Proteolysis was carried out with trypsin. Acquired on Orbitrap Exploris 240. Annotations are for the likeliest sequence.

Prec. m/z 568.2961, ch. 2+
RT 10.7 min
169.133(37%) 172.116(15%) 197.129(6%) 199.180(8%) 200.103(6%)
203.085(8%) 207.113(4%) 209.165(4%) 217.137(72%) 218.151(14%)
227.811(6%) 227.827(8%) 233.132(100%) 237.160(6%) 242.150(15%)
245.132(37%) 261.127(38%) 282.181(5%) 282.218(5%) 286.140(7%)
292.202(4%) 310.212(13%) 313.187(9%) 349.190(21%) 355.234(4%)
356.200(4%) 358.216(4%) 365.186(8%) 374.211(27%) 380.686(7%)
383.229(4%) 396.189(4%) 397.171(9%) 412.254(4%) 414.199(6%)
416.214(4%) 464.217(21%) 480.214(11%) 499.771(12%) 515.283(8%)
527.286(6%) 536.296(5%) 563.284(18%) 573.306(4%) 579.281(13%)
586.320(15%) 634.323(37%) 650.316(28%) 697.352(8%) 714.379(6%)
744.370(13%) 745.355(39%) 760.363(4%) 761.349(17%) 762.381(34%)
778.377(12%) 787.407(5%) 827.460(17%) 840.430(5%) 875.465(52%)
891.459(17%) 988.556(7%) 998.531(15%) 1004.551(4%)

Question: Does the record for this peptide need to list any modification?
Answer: Yes. Reportable: oxidation on M1.

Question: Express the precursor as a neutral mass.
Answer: The m/z less the proton mass (1.00728), all multiplied by 2, is 1134.578 Da.

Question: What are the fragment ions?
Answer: 197.129 b_2-CH4SO, 200.103 QA internal, 203.085 MA internal, 218.151 y_2, 233.132 a_2, 242.150 LQ internal, 261.127 b_2, 286.140 AVD internal, 310.212 b_3-CH4SO, 313.187 LQA internal, 349.190 y_3, 355.234 LLQ internal, 356.200 b_3-H2O, 374.211 b_3, 412.254 LQAV internal, 414.199 QAVD internal, 464.217 y_4, 536.296 precursor-CH4SO^2, 563.284 y_5, 573.306 b_5, 634.323 y_6, 744.370 y_7-H2O, 745.355 y_7-NH3, 762.381 y_7, 787.407 b_7, 875.465 y_8, 988.556 y_9

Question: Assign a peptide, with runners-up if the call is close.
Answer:
1. M(+15.99)LLQAVDMAK, almost certain, 99%